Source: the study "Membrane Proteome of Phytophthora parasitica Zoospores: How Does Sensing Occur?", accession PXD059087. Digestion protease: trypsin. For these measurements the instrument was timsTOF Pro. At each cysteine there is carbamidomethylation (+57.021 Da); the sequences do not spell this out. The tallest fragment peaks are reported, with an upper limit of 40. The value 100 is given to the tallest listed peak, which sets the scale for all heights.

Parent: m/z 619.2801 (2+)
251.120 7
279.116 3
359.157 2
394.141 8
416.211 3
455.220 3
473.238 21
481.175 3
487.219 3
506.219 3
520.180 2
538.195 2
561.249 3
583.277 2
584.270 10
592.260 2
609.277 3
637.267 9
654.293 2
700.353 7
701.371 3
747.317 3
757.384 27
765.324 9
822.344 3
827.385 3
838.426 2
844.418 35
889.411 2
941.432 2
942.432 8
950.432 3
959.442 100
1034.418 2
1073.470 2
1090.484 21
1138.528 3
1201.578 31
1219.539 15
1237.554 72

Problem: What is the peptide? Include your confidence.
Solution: FMDSGVQGPDGK [99%]

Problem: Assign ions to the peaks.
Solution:
959.442: y(10)
1237.554: parent
844.418: y(9)
757.384: y(8)
473.238: y(5)
1090.484: y(11)
584.270: y(6)-NH3
765.324: b(7)
637.267: b(6)
394.141: b(3)
251.120: a(2)
700.353: y(7)
416.211: y(4)
455.220: y(5)-H2O
822.344: b(8)
747.317: b(7)-H2O
279.116: b(2)
481.175: b(4)
827.385: y(9)-NH3
538.195: b(5)
520.180: b(5)-H2O
1073.470: y(11)-NH3
941.432: y(10)-H2O
583.277: y(6)-H2O
359.157: internal DSGV
1034.418: b(10)